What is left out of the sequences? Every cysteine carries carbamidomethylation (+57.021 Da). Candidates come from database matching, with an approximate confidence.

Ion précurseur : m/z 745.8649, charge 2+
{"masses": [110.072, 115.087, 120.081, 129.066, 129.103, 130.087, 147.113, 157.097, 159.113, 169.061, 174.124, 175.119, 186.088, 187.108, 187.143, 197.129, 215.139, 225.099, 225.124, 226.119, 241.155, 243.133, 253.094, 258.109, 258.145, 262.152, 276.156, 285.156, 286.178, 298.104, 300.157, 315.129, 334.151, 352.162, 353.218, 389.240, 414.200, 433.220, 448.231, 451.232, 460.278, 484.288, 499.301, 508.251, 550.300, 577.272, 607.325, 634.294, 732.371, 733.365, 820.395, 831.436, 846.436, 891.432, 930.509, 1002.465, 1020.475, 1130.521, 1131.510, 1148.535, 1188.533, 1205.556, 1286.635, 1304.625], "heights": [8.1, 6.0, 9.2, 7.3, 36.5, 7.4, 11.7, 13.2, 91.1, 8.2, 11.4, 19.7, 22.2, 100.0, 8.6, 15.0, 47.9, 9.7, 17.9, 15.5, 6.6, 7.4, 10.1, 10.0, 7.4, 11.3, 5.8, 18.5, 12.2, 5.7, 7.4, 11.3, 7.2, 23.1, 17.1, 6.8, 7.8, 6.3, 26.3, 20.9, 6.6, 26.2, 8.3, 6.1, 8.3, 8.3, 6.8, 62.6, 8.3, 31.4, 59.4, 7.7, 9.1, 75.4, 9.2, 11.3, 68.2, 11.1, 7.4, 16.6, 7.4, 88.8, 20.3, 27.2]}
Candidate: SVVGQEASVGEWSR (prob. 0.99)
Modified residues: none
Elemental formula: C63H99N19O23
Precursor error: -0.6 ppm
Explained intensity: 67%
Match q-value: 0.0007
Measured neutral mass: 1489.715 Da
Termini: one end was not made by the enzyme
Residues the ladder does not order: S1-V2
Peak identities:
| m/z | ion |
|---|---|
| 129.103 | int(VG-CO) |
| 157.097 | int(VG) |
| 159.113 | a2 |
| 175.119 | y1 |
| 186.088 | int(GQ) |
| 187.108 | b2 |
| 258.109 | int(QE) |
| 258.145 | int(ASV) |
| 262.152 | y2 |
| 285.156 | int(VGQ) |
| 286.178 | b3 |
| 315.129 | int(GQE) |
| 414.200 | int(VGQE) |
| 448.231 | y3 |
| 577.272 | y4 |
| 634.294 | y5 |
| 733.365 | y6 |
| 820.395 | y7 |
| 891.432 | y8 |
| 1002.465 | y9-H2O |
| 1020.475 | y9 |
| 1130.521 | y10-H2O |
| 1131.510 | y10-NH3 |
| 1148.535 | y10 |
| 1188.533 | y11-NH3 |
| 1205.556 | y11 |
| 1304.625 | y12 |

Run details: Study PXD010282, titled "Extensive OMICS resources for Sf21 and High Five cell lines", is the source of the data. Species listed for the study: Spodoptera frugiperda and Trichoplusia ni. Sample details: strain: Sf21; material: cells; extract: tryptic peptides, high pH reversed-phase prefractionated; method: MaxQuant Andromeda peak list, HCD FTMS. The digesting enzyme was trypsin. Fragments with a clear isotope pattern were recalculated as singly charged ions.